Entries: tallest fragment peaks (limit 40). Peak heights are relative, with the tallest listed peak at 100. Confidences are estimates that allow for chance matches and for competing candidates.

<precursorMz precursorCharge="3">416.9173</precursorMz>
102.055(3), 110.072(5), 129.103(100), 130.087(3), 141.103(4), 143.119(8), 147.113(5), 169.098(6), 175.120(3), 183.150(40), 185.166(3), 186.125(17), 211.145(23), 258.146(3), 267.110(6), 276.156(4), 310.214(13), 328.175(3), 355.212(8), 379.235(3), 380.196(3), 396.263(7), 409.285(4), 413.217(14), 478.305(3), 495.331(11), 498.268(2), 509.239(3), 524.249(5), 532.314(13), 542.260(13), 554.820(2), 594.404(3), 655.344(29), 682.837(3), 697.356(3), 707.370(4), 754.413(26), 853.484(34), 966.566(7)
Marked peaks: 147.113 [y1+] | 276.156 [y2+] | 413.217 [y3+] | 542.260 [y4+] | 655.344 [y5+] | 328.175 [y5++] | 754.413 [y6+] | 853.484 [y7+] | 966.566 [y8+] | 532.314 [y9++] | 355.212 [y9+++] | 186.125 [b2+] | 396.263 [b4+] | 495.331 [b5+] | 594.404 [b6+] | 129.103 [y1-H2O+] | 130.087 [y1-NH3+] | 258.146 [y2-H2O+] | 524.249 [y4-H2O+] | 169.098 [b2-NH3+] | 379.235 [b4-NH3+] | 478.305 [b5-NH3+] | 183.150 [internal-PI-CO] | 211.145 [internal-PI] | 267.110 [internal-EH] | 310.214 [internal-PIV] | 380.196 [internal-LEH] | 409.285 [internal-PIVV] | 509.239 [internal-LEHE] | 102.055 [Imm-E] | 110.072 [Imm-H]
Interpretation: GKPIVVLEHEK (confidence 99%)
PTMs: none
Formula: C57H97N15O16
Theoretical neutral mass: 1247.7238 Da
Precursor mass error: +5.0 ppm
Share of listed intensity explained: 93%
Protein match: Membrane fusion protein biotin-lipoyl like domain-containing protein (C3Y92_05345, A0A4P6HI28)
Residues: 119-129
Precursor neutral mass: 1247.730 Da

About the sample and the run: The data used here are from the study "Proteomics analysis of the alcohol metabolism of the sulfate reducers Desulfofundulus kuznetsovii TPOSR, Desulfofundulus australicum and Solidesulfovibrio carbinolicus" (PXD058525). The digestion used trypsin. The peptide ions were fragmented by HCD; the mass spectrometer was Orbitrap Exploris 480.